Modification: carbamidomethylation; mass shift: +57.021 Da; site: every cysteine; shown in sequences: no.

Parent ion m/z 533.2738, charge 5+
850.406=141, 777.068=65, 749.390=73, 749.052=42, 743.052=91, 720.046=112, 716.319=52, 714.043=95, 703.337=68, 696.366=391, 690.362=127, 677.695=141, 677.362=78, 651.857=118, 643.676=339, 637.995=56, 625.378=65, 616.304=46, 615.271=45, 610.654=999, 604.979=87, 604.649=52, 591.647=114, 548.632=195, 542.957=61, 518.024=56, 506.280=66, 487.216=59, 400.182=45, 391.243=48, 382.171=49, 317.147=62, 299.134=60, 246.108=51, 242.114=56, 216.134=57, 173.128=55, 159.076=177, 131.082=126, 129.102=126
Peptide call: TGSATSAGTVGEQGRPGTHERPGAKPR
Probability: 0.99
Also possible: none found
Monoisotopic mass: 2661.3331 Da
Bond coverage: 14 of 26
Assignments:
mz,ion
131.082,a2
159.076,b2
246.108,b3
299.134,b4-H2O
317.147,b4
391.243,y7^2+
400.182,b5-H2O
487.216,b6-H2O
548.632,y15^3+
591.647,y16^3+
610.654,y17^3+
615.271,b8-H2O
625.378,y6
643.676,y18^3+
651.857,y12^2+
677.362,y19^3+
677.695,y19^3+ isotope
696.366,y20^3+
716.319,b9-H2O
720.046,y21^3+
749.052,y22^3+
749.390,y22^3+ isotope

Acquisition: The specimen is from Homo sapiens. Recorded for this sample: clinical group: histologically normal; time: adult; material: spinal cord; extract: basic reversed-phase peptide fractionation; method: basic reversed-phase fractionation, LTQ Orbitrap Elite; fraction: 15. Enzymatic digestion was performed using trypsin. Peptide fragmentation: HCD.